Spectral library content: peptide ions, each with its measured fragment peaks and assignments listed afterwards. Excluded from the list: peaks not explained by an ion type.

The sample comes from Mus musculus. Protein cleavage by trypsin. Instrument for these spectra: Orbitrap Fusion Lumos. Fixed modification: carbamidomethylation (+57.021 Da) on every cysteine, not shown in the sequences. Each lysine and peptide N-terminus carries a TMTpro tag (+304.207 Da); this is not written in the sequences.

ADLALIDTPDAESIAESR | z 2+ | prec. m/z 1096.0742
- 175.120 | 24 y1,
- 376.256 | 38 b1,
- 491.281 | 67 b2,
- 604.375 | 42 b3,
- 662.345 | 28 y6,
- 675.407 | 73 b4,
- 788.494 | 44 b5,
- 862.434 | 100 y8,
- 1074.512 | 39 y10,
- 1175.565 | 90 y11,
- 1290.572 | 33 y12
Assignment confidence: firm

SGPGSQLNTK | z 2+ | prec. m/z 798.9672
- 155.083 | 15 int GP,
- 305.216 | 83 cleaved tag,
- 364.253 | 21 a1,
- 392.248 | 98 b1,
- 449.270 | 68 b2,
- 451.324 | 86 y1,
- 552.367 | 68 y2,
- 603.340 | 38 b4,
- 662.382 | 24 a5,
- 666.413 | 92 y3,
- 690.377 | 47 b5,
- 779.498 | 49 y4,
- 790.447 | 48 prec-NH3²⁺,
- 818.436 | 100 b6,
- 890.521 | 19 y5-NH3,
- 903.521 | 15 a7,
- 907.560 | 21 y5,
- 931.522 | 47 b7,
- 994.598 | 19 y6,
- 1045.562 | 46 b8,
- 1146.617 | 22 b9,
- 1148.664 | 34 y8,
- 1205.693 | 32 y9
Assignment confidence: firm

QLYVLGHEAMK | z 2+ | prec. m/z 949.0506
- 110.072 | 14 immonium H,
- 305.214 | 23 cleaved tag,
- 405.277 | 12 a1,
- 433.275 | 77 b1,
- 451.322 | 33 y1,
- 546.361 | 56 b2,
- 582.364 | 20 y2,
- 653.397 | 32 y3,
- 681.430 | 27 a3,
- 709.422 | 100 b3,
- 782.441 | 36 y4,
- 808.484 | 69 b4,
- 919.515 | 30 y5,
- 921.581 | 47 b5,
- 976.530 | 51 y6,
- 978.587 | 23 b6,
- 1089.601 | 25 y7,
- 1188.680 | 14 y8,
- 1244.701 | 24 b8
Assignment confidence: firm

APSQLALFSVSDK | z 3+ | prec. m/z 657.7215
- 101.072 | 8 immonium Q,
- 120.081 | 22 immonium F,
- 157.135 | 5 int LA-CO,
- 159.114 | 3 int SV-CO,
- 185.129 | 4 int LA,
- 187.109 | 3 int SV,
- 207.115 | 2 int FS-CO,
- 217.099 | 1 int FS-H2O,
- 235.109 | 1 int FS,
- 295.141 | 5 int PSQ-H2O,
- 305.216 | 7 cleaved tag,
- 313.152 | 3 int PSQ,
- 348.259 | 2 a1,
- 376.253 | 37 b1,
- 451.322 | 21 y1,
- 542.328 | 14 b3-H2O,
- 548.337 | 2 y2-H2O,
- 560.340 | 10 b3,
- 566.350 | 16 y2,
- 635.374 | 3 y3-H2O,
- 653.381 | 40 y3,
- 660.401 | 5 a4,
- 670.390 | 5 b4-H2O,
- 688.398 | 100 b4,
- 752.452 | 8 y4,
- 801.483 | 13 b5,
- 839.480 | 11 y5,
- 844.520 | 2 a6,
- 872.521 | 24 b6,
- 985.609 | 4 b7,
- 986.556 | 7 y6
Assignment confidence: firm